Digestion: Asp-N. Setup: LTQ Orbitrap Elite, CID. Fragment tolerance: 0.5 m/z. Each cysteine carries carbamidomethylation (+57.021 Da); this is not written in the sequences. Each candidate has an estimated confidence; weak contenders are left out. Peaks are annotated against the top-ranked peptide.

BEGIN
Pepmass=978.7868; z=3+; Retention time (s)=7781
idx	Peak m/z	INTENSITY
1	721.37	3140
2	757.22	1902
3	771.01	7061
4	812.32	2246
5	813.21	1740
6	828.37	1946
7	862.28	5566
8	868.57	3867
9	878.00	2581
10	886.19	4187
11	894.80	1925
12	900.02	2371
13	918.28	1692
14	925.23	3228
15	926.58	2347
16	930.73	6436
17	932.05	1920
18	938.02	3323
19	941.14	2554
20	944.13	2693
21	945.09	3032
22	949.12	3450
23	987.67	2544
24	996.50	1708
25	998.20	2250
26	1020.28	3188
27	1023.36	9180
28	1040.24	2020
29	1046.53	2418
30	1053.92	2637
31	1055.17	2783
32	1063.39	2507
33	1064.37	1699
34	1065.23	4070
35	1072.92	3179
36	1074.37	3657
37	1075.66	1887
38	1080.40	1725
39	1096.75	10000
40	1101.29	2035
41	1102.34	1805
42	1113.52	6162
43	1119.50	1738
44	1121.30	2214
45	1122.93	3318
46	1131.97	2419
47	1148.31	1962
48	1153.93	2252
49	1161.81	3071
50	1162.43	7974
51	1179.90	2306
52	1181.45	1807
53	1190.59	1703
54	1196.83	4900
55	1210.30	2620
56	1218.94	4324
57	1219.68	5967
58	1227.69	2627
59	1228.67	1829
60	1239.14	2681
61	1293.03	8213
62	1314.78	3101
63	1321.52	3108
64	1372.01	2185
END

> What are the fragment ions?
721.37 b13^2, 771.01 b14^2, 862.28 b23^3, 894.80 b16^2, 930.73 b17^2, 987.67 b18^2, 1023.36 b19^2, 1096.75 b20^2, 1119.50 b10, 1131.97 y21^2, 1162.43 b21^2, 1210.30 y22^2 or b22-H2O^2, 1218.94 b22^2, 1293.03 b23^2, 1321.52 b24^2, 1372.01 b25^2

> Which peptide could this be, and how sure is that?
1) DSLEARNSVFHNAVTFANAFMNFGTSS | secure

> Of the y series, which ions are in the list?
y21.

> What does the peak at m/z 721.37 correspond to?
m/z 721.37 is identified as b13^2, representing the first 13 residues (DSLEARNSVFHNA), charge 2+.

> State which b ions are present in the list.
b10, b13, b14, b16, b17, b18, b19, b20, b21, b22, b23, b24 and b25.

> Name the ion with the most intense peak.
Peak m/z 1096.75 -> b20^2: the first 20 residues (DSLEARNSVFHNAVTFANAF), charge 2+.